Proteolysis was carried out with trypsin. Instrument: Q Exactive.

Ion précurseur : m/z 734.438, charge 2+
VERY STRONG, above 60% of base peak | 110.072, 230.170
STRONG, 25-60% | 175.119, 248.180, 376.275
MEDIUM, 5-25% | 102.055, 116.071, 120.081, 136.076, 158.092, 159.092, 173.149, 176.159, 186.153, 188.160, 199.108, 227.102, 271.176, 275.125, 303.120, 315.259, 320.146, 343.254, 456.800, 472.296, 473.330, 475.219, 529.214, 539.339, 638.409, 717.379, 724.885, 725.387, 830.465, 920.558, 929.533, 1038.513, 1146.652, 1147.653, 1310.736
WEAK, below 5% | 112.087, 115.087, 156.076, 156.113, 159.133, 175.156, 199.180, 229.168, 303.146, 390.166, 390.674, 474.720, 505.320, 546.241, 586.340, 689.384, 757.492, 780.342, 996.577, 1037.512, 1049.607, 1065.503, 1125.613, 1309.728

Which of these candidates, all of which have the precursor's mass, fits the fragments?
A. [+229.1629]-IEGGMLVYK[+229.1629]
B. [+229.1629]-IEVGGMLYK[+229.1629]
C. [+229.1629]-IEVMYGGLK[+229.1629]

The peptide is [+229.1629]-IEGGMLVYK[+229.1629] (A). The matched b and y ions number 11 for A, 7 for B and 5 for C.

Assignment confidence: 0.99
Peak labels:
| m/z | ion |
|---|---|
| 102.055 | immonium E |
| 136.076 | immonium Y |
| 230.170 | tag ion |
| 315.259 | a1 |
| 343.254 | b1 |
| 376.275 | y1 |
| 472.296 | b2 |
| 539.339 | y2 |
| 586.340 | b4 |
| 638.409 | y3 |
| 689.384 | a5 |
| 717.379 | b5 |
| 830.465 | b6 |
| 929.533 | b7 |
| 996.577 | y7 |
| 1125.613 | y8 |